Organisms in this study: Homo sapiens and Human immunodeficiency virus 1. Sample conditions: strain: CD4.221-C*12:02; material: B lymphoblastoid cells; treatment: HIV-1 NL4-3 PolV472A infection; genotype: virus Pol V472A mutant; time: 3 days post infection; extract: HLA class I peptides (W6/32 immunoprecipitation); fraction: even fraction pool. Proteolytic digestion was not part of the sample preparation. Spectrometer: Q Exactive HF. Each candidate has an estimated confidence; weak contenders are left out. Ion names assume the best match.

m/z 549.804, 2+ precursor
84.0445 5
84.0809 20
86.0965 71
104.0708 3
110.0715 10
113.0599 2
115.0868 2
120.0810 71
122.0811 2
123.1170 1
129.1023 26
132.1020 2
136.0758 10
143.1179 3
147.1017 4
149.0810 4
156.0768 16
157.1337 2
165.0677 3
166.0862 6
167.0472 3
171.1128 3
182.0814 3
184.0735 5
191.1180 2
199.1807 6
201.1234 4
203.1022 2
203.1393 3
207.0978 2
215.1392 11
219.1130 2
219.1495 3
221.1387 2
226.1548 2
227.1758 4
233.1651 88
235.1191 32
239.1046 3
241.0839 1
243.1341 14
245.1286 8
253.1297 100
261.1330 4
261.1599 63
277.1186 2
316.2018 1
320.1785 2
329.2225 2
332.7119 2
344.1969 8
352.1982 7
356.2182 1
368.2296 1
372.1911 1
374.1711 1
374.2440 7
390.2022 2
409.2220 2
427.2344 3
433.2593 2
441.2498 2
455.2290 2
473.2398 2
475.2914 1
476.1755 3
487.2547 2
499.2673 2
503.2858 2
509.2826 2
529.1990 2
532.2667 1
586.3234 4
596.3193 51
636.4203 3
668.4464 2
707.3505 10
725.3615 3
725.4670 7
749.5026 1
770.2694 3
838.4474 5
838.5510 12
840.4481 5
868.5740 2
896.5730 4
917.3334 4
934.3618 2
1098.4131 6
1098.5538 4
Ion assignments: immonium E-H2O at 84.0445, immonium L/I at 86.0965, immonium H at 110.0715, immonium F at 120.0810, y1 at 156.0768, int(LI-CO) at 199.1807, int(IE-CO) at 215.1392, int(LI) at 227.1758, a2 at 233.1651, y2-H2O at 235.1191, int(IE) at 243.1341, int(PF) at 245.1286, y2 at 253.1297, b2 at 261.1599, int(PFV) at 344.1969, y3 at 352.1982, int(LIE) at 356.2182, int(EPF) at 374.1711, b3 at 374.2440, int(PFVP) at 441.2498, int(EPFV) at 473.2398, a4 at 475.2914, int(IEPF) at 487.2547, y4 at 499.2673, b4 at 503.2858, y5 at 596.3193, y6-H2O at 707.3505, y6 at 725.3615, y7 at 838.4474
Call: FLIEPFVPH (0.99)
Mods: none; Molecular formula: C56H79N11O12; Matched intensity: 73%; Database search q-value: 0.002; Protein: ATP-citrate synthase (ACLY, P53396); Organism: Homo sapiens; Residues the ladder does not order: F1-L2